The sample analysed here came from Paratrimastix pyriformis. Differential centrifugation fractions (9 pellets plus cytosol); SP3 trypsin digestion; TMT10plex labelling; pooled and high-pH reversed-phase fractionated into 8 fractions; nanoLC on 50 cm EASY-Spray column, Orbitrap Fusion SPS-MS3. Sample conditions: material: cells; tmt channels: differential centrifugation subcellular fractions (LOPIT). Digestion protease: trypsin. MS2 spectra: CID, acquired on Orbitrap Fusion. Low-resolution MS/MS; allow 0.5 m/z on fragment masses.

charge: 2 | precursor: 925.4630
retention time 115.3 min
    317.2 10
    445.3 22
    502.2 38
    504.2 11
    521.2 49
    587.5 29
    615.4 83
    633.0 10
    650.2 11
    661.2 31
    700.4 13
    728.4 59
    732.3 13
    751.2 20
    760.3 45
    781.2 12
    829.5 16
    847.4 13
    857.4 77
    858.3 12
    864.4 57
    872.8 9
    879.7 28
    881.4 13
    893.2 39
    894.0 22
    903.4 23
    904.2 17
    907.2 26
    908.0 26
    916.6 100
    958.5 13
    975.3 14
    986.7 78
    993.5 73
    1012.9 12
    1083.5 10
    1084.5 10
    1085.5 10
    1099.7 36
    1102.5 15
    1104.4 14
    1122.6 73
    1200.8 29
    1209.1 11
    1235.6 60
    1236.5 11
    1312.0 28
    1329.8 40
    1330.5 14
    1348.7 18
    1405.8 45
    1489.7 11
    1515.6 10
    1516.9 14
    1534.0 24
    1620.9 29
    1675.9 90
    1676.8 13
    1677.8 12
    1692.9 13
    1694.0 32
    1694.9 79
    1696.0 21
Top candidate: [TMT6plex]-SQGLIEELTEC[Carbamidomethyl]ADR
Confidence in the match: firm, 99%
Modifications: a TMT 6/10/11-plex tag on the N-terminus and carbamidomethylation on C11; Molecular formula: C73[13C]4H129N20[15N]O29S; Monoisotopic mass: 1848.9090 Da; Precursor error: +1.3 ppm; Matched intensity: 64%; Taxon: Paratrimastix pyriformis; Observed mass: 1848.911 Da; Order taken from the database: A12-D13
Explained peaks:
317.2	b1
445.3	b2
502.2	b3
504.2	y4-NH3
521.2	y4
587.5	a4
615.4	b4
650.2	y5
700.4	a5
728.4	b5
751.2	y6
829.5	a6
847.4	y7-NH3
857.4	b6
858.3	b6 iso1
864.4	y7
916.6	precursor-H2O^2
986.7	b7
993.5	y8
1099.7	b8
1122.6	y9
1200.8	b9
1235.6	y10
1236.5	y10 iso1
1329.8	b10
1348.7	y11
1405.8	y12
1489.7	b11
1534.0	y13
1675.9	b13
1676.8	b13 iso1